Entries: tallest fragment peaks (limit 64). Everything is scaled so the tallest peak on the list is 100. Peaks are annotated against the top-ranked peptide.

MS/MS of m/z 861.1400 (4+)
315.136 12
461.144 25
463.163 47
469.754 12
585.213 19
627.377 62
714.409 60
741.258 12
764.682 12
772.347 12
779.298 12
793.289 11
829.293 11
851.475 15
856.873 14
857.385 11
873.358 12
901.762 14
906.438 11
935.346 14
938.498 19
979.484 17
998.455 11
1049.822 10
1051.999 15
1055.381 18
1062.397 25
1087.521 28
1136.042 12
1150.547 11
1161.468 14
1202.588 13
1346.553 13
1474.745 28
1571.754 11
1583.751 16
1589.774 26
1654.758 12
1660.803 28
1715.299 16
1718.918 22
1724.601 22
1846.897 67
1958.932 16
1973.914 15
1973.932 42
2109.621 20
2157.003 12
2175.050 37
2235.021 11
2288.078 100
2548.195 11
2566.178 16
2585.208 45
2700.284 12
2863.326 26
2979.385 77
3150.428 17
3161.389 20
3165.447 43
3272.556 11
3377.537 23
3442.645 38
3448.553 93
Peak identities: 627.377: y5, 714.409: y6 +S, 851.475: y7 +H, 938.498: y8 +S, 469.754: y8++, 1474.745: y12, 1589.774: y13 +D, 1660.803: y14 +A, 1846.897: y15 +W, 1051.999: y17++ +QQ, 1087.521: y18++ +A, 2288.078: y19 +N, 2979.385: y25, 3165.447: y26 +W, 463.163: b3 +M(+15.99)EW, 741.258: b5 +N(+0.98)Y, 1055.381: b8 +DAQ, 1571.754: y13-H2O, 979.484: y16-NH3++, 2157.003: y18-NH3, 1136.042: y19-NH3++, 856.873: p-NH3++++
ID: M(+15.99)EWN(+0.98)YDAQVNAQQWADKC(+57.02)TFSHSPIELR
P(correct): 80%
Close rivals: M(+15.99)EWNYDAQ(+0.98)VNAQQWADKC(+57.02)TFSHSPIELR (prob. 10%)
These differ only in where the modification sits.
Protein match: Cysteine-rich secretory protein 1 (Crisp1, Q03401); Position in protein: 63-90; Organism: Mus musculus

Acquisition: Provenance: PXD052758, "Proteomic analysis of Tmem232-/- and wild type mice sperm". Origin (species): Mus musculus. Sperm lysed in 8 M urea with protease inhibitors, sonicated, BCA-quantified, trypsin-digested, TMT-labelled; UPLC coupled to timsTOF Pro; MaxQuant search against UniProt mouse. Experimental condition: material: sperm from caudal epididymis; time: 8 weeks old; multiplexed genotypes: Tmem232 knockout and wild type. The proteins underwent trypsin digestion. Measurements were performed with timsTOF Pro as the instrument. Where isotope peaks gave a fragment's charge, it was converted to its singly charged m/z.